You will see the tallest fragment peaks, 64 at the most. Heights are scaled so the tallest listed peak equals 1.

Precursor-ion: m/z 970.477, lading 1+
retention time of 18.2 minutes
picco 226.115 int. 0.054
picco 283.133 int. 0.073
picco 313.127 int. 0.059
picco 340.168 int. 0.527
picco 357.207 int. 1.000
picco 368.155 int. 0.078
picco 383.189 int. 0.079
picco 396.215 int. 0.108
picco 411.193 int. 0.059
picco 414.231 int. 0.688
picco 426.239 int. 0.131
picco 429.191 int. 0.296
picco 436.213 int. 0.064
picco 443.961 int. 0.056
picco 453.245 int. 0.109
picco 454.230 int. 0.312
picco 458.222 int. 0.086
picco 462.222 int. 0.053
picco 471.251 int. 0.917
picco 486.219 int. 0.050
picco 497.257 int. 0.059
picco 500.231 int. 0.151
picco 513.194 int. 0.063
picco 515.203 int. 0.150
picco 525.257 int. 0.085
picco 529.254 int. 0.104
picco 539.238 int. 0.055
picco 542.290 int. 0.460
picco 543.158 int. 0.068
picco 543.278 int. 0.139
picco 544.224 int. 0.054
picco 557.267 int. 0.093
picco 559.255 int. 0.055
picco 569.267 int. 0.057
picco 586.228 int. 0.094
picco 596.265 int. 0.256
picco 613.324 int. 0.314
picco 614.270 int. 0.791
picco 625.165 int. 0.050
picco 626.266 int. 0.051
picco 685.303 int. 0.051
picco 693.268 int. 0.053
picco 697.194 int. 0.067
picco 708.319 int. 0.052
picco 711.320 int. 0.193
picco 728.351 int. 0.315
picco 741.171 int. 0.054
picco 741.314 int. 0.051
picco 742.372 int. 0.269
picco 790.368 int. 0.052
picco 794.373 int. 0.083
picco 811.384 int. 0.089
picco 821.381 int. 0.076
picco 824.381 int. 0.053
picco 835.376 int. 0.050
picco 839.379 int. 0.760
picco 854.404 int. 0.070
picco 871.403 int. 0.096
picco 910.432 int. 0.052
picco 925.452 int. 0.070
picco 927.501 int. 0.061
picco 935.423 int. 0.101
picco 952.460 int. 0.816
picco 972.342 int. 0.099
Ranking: {"VEEAAGGPQL": "firm, 99%"}
PTMs: none; Matched intensity: 68%; Protein match: Exosome complex component RRP41 (EXOSC4, Q9NPD3); Residues: 176-185; Order not shown by the fragments: none
Peaks accounted for:
357.207 y3
414.231 y4
471.251 y5
542.290 y6
613.324 y7
742.372 y8
871.403 y9
429.191 b4
500.231 b5
614.270 b7
711.320 b8
839.379 b9
396.215 y4-H2O
454.230 y5-NH3
525.257 y6-NH3
539.238 b6-H2O
596.265 b7-H2O
821.381 b9-H2O
811.384 a9
952.460 precursor-H2O
226.115 int. PQ
283.133 int. GPQ

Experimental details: The specimen is from Homo sapiens. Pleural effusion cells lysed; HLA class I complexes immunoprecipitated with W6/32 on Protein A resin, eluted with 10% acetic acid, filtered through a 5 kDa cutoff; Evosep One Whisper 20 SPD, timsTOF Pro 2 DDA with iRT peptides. Sample conditions: material: pleural effusion cells; clinical group: epithelioid malignant pleural mesothelioma; extract: HLA class I peptides (W6/32 immunoprecipitation). The peptides were measured without protease digestion. Data acquired on Bruker Daltonics timsTOF series.